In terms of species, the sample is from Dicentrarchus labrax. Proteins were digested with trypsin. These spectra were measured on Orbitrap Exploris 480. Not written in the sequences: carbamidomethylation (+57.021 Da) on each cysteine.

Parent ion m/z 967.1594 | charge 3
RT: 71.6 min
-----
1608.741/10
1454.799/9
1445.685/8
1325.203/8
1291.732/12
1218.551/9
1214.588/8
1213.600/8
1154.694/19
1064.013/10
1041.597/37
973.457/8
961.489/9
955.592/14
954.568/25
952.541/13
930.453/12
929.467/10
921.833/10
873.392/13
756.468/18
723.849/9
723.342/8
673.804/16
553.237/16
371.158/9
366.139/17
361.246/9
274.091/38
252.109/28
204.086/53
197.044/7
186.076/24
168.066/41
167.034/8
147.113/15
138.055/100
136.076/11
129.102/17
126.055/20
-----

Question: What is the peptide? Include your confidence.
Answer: HNHQCWEILQVYHLSPTPGQLTLK (prob. 99%)

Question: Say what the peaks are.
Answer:
| m/z | ion |
|---|---|
| 129.10 | y(1)-H2O |
| 136.08 | imm(Y) |
| 147.11 | y(1) |
| 252.11 | b(2) |
| 361.25 | y(3) |
| 371.16 | b(3)-H2O |
| 553.24 | b(8)++ |
| 673.80 | b(10)++ |
| 723.34 | b(11)++ |
| 723.85 | b(11)++ 13C |
| 756.47 | y(7) |
| 873.39 | b(13)++ |
| 954.57 | y(9) |
| 961.49 | precursor-NH3+++ |
| 973.46 | b(15)++ |
| 1041.60 | y(10) |
| 1064.01 | b(17)-NH3++ |
| 1154.69 | y(11) |
| 1213.60 | b(20)++ |
| 1218.55 | b(9) |
| 1291.73 | y(12) |
| 1445.69 | b(11) |
| 1454.80 | y(13) |
| 1608.74 | b(12) |